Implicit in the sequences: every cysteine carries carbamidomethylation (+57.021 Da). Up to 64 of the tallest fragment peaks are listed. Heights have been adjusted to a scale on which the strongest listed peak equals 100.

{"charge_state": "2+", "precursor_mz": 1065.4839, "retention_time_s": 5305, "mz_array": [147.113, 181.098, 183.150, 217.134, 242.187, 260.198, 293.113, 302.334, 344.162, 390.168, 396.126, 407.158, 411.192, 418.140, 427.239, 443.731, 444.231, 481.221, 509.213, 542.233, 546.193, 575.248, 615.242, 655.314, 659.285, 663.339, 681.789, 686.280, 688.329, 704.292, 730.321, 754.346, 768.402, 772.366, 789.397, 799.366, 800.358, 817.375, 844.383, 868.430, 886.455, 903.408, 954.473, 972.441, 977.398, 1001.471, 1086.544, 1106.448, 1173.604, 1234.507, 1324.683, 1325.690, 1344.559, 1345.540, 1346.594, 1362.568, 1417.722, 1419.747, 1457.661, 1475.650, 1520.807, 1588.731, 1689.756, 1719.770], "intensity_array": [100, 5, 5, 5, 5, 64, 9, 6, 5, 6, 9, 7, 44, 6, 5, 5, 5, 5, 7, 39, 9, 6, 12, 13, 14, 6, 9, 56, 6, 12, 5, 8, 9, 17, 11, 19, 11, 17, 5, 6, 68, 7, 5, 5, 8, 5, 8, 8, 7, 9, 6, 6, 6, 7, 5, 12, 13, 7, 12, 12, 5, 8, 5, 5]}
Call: no reliable match

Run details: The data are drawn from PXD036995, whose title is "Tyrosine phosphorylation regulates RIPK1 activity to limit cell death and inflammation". Source species: Homo sapiens. Experimental condition: strain: HEK293T; material: cells; genotype: overexpression of Flag-tagged human RIPK1; treatment: anti-Flag pull-down of Flag-RIPK1; extract: anti-Flag immunoprecipitate, in-gel tryptic digest. Protease: trypsin. These are HCD spectra acquired on Orbitrap Fusion.